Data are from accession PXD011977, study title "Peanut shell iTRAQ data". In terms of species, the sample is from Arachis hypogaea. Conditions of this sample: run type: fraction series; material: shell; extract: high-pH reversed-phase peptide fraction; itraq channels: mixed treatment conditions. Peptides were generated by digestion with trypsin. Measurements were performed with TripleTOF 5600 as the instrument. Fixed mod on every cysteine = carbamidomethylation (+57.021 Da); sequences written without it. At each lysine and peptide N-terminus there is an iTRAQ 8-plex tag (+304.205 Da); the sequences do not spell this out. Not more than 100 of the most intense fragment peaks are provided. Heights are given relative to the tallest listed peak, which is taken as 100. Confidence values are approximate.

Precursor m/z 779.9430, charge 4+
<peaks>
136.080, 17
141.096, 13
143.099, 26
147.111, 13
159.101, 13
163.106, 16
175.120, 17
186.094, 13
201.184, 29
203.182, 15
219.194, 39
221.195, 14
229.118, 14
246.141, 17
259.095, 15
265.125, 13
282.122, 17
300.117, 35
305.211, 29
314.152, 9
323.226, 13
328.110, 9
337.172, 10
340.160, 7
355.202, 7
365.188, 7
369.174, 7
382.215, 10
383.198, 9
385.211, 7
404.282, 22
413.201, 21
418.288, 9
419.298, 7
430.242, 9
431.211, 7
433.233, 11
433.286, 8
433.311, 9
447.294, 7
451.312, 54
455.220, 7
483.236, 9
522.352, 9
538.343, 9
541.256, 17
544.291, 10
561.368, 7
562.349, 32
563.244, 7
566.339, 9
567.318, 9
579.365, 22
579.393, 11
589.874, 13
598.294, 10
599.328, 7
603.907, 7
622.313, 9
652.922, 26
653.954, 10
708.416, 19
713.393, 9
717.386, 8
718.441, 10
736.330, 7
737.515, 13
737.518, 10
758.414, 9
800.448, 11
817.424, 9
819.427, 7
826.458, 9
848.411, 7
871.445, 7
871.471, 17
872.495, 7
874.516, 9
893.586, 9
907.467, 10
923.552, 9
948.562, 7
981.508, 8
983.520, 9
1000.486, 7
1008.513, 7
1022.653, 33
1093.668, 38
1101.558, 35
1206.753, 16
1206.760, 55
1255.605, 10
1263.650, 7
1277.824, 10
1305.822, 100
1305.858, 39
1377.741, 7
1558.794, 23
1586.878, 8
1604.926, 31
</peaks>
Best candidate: KGVEALVPSDLQGLTEYEQK
Posterior probability: 99%
Modified residues: only the fixed ones
Formula: C118[13C]21H230N33[15N]3O43
Error: -3.3 ppm
Intensity explained: 40%
Backbone bonds with an ion: 13 of 19
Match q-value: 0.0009
Precursor neutral mass: 3115.743 Da
Order not shown by the fragments: G2-V3, P8-D10, L11-Q12, G13-L14, T15-E16
Assigned peaks:
1305.822  b7
1206.760  b6
451.312  y1
1093.668  b5
1101.558  y6
300.117  int PSD
1022.653  b4
562.349  y2-NH3
1604.926  b10
305.211  tag ion
579.365  y2
413.201  int PSDL
708.416  y3
871.471  y4
541.256  int PSDLQ
737.515  b1
1277.824  a7
538.343  b5-H2O²⁺
923.552  b12²⁺
893.586  b3
599.328  y7-NH3²⁺
447.294  b3²⁺